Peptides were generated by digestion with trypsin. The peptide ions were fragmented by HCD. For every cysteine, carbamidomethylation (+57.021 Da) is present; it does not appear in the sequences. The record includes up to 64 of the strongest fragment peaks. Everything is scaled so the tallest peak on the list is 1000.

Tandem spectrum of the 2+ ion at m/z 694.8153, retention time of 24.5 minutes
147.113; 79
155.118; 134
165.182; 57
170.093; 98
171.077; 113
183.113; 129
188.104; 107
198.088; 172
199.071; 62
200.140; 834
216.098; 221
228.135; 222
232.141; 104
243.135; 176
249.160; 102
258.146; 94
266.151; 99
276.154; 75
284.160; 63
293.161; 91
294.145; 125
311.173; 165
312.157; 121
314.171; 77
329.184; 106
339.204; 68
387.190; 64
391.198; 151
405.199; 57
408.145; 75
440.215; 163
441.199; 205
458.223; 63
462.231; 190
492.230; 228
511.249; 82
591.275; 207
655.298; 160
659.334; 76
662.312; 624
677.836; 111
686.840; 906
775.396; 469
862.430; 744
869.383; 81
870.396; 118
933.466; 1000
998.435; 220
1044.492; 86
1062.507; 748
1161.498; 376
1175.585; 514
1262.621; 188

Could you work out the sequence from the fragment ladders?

The 2+ precursor ion, m/z 694.8153, has neutral mass 1387.616 Da.

y series, read from the C-terminus, beginning at water plus a proton (19.018):
y1 147.113: +128.095 = K
y2 276.154: +129.041 = E
y3 405.199: +129.045 = E
y4 492.230: +87.031 = S
y5 655.298: +163.068 = Y
y7 869.383: +214.085 = a gap (could be D + V, in either order)
y8 998.435: +129.052 = E
y9 1161.498: +163.063 = Y
Spacing between the final y ion and MH+: 227.13 = a gap (could be A + R, or L/I + N, or Q + V, in either order)

We read the b series from the N-terminus, starting from a proton (1.007):
b2 228.135: +227.128 = a gap (could be A + R, or L/I + N, or Q + V, in either order)
b3 391.198: +163.063 = Y

Result: <227.128>YE<214.085>YSEEK, incomplete where a mass is shown.

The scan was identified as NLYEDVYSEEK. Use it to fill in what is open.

- NL: calculated 227.127, observed 227.128
- DV: calculated 214.095, observed 214.085
Total: 1387.614 Da calculated, 1387.616 Da from the precursor.

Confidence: almost certain, 99%
Interpreted peaks: 200.140 = a2, 1161.498 = y9, 492.230 = y4, 228.135 = b2, 998.435 = y8, 655.298 = y5, 391.198 = b3, 258.146 = y2-H2O, 869.383 = y7, 147.113 = y1, 276.154 = y2, 387.190 = y3-H2O, 405.199 = y3